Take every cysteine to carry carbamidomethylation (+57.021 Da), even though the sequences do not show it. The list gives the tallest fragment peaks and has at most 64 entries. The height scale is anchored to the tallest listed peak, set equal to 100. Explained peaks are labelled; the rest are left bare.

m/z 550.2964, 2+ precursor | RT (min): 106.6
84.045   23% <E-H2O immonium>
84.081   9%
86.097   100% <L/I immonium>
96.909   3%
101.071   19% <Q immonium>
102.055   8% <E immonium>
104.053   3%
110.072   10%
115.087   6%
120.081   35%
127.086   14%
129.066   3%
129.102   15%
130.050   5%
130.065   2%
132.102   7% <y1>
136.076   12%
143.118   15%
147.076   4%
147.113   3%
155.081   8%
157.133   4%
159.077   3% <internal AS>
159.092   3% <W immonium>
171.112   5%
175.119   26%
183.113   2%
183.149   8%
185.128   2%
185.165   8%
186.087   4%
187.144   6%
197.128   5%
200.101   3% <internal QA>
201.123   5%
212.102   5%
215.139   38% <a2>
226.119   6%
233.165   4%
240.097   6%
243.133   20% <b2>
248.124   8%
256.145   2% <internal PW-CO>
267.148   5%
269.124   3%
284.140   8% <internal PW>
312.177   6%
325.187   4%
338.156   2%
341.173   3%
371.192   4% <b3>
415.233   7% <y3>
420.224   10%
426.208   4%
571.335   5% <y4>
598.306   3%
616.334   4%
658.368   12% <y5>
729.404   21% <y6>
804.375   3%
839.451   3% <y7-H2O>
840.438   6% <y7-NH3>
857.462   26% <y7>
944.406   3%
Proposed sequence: LEQASRPWL
Reliability: very high
Modified residues: none; Calculated mass: 1098.5822 Da; Mass error: -3.6 ppm; Matched intensity: 51%; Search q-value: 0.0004; Residues whose order the peaks leave open: L1-E2, P7-W8

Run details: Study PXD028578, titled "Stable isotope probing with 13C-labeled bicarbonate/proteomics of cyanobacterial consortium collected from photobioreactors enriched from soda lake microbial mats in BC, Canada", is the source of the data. The sample was taken from Phormidium sp. OSCR. Cell pellets lysed in SDT buffer with bead beating and heating; FASP tryptic digestion; nanoLC on 50 cm PepMap C18 column, 260 min gradient, Q Exactive Plus Orbitrap; 13C/12C of peptides by Calis-p. Recorded for this sample: material: cell pellet; treatment: 13C-bicarbonate (2% 13C); setting: stirred photobioreactor, 16:8 h light:dark. Peptides were produced with trypsin as the protease. Fragmented by HCD.